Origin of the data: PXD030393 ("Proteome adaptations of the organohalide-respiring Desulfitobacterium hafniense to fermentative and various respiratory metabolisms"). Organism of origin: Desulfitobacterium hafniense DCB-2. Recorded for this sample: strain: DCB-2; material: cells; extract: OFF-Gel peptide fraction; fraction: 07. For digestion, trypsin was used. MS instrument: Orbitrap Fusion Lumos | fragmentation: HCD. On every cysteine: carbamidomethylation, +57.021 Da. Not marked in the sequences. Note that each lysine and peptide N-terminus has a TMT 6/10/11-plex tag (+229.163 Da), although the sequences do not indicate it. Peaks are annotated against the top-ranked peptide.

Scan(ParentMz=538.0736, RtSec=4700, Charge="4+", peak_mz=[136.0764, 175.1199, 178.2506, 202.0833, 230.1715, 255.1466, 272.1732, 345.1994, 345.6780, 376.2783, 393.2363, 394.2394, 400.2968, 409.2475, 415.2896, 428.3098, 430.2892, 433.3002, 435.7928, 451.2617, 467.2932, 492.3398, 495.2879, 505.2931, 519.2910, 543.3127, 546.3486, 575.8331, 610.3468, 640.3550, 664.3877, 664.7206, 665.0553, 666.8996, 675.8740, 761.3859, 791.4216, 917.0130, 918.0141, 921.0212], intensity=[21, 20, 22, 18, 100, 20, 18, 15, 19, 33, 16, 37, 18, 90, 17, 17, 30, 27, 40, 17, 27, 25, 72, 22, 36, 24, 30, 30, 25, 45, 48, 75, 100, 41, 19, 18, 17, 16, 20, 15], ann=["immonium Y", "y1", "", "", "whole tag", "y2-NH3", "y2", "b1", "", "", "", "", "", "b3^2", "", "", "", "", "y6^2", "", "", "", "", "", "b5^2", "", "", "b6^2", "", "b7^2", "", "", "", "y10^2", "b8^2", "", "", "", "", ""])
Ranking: {"DKN[+0.9840]GYLEALGKPR": 0.99}
Formula: C88[13C]12H164N21[15N]3O27; Theoretical neutral mass: 2148.2511 Da; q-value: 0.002; Source protein: Band 7 protein (Dhaf_3314, B8G2I2); Protein's organism: Desulfitobacterium hafniense; Neutral mass: 2148.265 Da; Order not shown by the fragments: K2-N3, G4-Y5, L9-K11